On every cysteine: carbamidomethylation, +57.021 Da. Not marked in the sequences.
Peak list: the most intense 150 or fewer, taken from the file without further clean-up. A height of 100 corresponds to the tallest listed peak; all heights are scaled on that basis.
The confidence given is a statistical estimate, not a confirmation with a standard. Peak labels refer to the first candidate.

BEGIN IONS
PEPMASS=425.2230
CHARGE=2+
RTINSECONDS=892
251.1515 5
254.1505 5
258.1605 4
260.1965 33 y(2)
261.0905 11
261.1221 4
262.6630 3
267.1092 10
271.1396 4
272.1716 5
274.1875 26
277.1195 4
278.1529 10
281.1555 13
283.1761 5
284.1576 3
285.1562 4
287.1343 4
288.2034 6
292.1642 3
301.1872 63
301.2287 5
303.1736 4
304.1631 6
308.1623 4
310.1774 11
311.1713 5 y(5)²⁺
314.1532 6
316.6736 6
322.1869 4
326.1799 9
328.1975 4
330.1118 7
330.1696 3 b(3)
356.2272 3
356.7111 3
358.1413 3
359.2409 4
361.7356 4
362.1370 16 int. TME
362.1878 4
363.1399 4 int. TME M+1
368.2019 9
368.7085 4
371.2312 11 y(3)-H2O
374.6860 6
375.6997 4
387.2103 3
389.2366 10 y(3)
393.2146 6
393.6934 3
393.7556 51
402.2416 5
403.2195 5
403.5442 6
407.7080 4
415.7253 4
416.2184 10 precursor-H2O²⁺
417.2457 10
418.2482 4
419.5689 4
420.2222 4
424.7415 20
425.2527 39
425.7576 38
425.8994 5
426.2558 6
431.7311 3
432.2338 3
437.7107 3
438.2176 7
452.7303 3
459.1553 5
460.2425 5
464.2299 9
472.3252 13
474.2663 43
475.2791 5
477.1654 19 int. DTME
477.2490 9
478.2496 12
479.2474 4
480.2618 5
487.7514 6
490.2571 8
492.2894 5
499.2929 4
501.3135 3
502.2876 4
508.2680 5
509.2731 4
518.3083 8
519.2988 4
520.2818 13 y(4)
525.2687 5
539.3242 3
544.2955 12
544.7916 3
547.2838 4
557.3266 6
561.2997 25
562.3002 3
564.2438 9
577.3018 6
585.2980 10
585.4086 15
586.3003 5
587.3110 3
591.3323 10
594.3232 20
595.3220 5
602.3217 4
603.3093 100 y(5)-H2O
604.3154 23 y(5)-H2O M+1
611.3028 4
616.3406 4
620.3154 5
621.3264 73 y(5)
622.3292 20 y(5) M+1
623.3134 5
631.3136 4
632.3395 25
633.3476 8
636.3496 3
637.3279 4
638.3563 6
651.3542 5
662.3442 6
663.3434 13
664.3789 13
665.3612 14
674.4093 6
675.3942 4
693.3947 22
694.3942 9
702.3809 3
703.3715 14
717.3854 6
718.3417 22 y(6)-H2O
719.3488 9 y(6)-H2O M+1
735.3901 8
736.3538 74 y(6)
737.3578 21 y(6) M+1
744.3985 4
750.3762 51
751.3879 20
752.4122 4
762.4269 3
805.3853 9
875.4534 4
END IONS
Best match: LDTMEIK
Match probability: 0.95
Calculated monoisotopic mass: 848.4314 Da; Intensity explained: 29%; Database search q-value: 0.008; From protein: Large ribosomal subunit protein uL1 (rplA, Q1D7U6); Location: 227-233; Organism: Myxococcus xanthus; Neutral mass: 848.431 Da; Stretches of unproven order: I6-K7

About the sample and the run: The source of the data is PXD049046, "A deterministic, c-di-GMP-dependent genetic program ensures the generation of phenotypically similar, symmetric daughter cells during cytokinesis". This sample is of Myxococcus xanthus origin. Conditions of this sample: material: cells; treatment: biotin 100 µM and cephalexin 35 µg/ml; time: 4 h; medium: 1% CTT liquid medium; extract: streptavidin enrichment of biotinylated proteins, on-bead tryptic digest. The digesting enzyme was trypsin. Instrument = Orbitrap Exploris 480; fragmentation = HCD.